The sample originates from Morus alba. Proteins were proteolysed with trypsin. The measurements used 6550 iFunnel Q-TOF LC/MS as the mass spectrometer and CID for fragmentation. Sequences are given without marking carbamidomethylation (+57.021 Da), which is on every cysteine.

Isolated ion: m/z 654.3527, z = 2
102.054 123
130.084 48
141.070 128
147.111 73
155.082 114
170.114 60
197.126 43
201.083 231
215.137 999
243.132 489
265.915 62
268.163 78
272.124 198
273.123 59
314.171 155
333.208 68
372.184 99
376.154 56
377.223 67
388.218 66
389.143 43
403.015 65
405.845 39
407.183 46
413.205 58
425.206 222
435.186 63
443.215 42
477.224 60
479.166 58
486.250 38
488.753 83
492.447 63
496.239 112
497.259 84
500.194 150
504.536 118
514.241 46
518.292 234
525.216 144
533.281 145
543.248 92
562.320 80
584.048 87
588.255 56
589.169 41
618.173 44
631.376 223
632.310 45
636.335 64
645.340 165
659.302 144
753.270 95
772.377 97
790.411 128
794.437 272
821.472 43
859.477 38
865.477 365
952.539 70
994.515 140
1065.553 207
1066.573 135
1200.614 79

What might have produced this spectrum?
EIAEAYLGQSVK (prob. 90%)

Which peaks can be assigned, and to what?
147.11 is y1, 333.21 is y3, 518.29 is y5, 631.38 is y6, 794.44 is y7, 865.48 is y8, 994.52 is y9, 1065.55 is y10, 533.28 is y10²⁺, 243.13 is b2, 314.17 is b3, 443.22 is b4, 514.24 is b5, 790.41 is b7, 130.08 is y1-NH3, 488.75 is y9-H2O²⁺, 425.21 is b4-H2O, 496.24 is b5-H2O, 659.30 is b6-H2O, 772.38 is b7-H2O, 102.05 is a1, 215.14 is a2, 486.25 is a5, 645.34 is precursor-H2O²⁺, 272.12 is int AEA, 372.18 is int GQSV, 435.19 is int AEAY